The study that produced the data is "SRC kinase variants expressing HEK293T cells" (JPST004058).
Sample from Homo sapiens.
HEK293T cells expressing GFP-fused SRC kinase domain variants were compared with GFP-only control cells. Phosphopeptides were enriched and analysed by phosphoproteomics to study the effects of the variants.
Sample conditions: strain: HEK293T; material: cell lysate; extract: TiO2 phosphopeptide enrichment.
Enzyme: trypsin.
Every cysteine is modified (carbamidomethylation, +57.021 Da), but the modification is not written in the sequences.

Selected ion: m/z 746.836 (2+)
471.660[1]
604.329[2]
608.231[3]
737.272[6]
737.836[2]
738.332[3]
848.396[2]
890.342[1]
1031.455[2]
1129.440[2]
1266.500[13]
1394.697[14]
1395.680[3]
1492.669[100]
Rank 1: LLHNS[Phospho]EDEQSLK (high, 90%)
Chemical formula: C59H98N17O26P
Monoisotopic mass: 1491.6607 Da
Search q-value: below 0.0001
Protein match: Bromodomain and WD repeat-containing protein 1 (BRWD1, Q9NSI6)
Protein's organism: Homo sapiens
Stretches of unproven order: N4-S5, E6-D7, E8-K12
Annotation:
* 604.329 = y5
* 848.396 = y7 +ED
* 1129.440 = y9 +NS[Phospho]
* 1266.500 = y10 +H
* 1031.455 = y9-H3PO4
* 608.231 = b10-H2O^2
* 737.836 = p-H2O^2
* 738.332 = p-NH3^2
* 1492.669 = p